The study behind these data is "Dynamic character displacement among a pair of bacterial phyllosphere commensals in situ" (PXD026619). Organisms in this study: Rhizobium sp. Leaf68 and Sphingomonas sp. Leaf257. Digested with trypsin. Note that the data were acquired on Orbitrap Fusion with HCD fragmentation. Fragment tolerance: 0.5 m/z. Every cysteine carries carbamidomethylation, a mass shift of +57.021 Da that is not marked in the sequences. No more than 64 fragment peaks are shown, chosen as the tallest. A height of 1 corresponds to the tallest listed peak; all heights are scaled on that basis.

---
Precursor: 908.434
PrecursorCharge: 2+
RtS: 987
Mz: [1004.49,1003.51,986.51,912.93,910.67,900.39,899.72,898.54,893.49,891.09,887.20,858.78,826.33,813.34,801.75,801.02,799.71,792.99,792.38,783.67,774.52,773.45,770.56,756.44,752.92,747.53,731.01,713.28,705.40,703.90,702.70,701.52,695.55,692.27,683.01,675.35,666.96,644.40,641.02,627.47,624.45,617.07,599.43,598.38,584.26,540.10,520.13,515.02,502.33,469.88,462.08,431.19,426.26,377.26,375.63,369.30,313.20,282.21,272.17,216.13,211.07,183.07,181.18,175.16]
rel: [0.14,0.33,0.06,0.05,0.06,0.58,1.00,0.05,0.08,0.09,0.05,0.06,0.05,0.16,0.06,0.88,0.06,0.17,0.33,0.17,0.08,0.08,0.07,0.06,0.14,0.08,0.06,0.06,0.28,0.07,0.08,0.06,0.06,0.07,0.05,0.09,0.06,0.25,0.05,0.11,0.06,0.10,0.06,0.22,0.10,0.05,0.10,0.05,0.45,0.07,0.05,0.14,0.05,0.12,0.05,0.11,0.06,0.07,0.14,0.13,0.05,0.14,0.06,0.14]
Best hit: SQPIASNDTEEGRAANR
Confidence: 0.99
Close rivals: none
Elemental formula: C71H118N26O30
Calculated monoisotopic mass: 1814.8507 Da
Explained intensity: 55%
Observed mass: 1814.853 Da
Order taken from the database: S1-Q2, A5-S6, N7-D8, T9-E10, G12-R13, A14-N16
What each peak is:
* 175.16 = y1
* 216.13 = b2
* 272.17 = y2-NH3
* 313.20 = b3
* 426.26 = b4
* 431.19 = y4
* 502.33 = y9++
* 584.26 = b6
* 617.07 = y11++
* 644.40 = y6
* 756.44 = y7-NH3
* 773.45 = y7
* 801.02 = y15++
* 813.34 = b8
* 899.72 = parent-H2O++
* 900.39 = parent-NH3++
* 986.51 = y9-NH3
* 1003.51 = y9
* 1004.49 = y9 iso1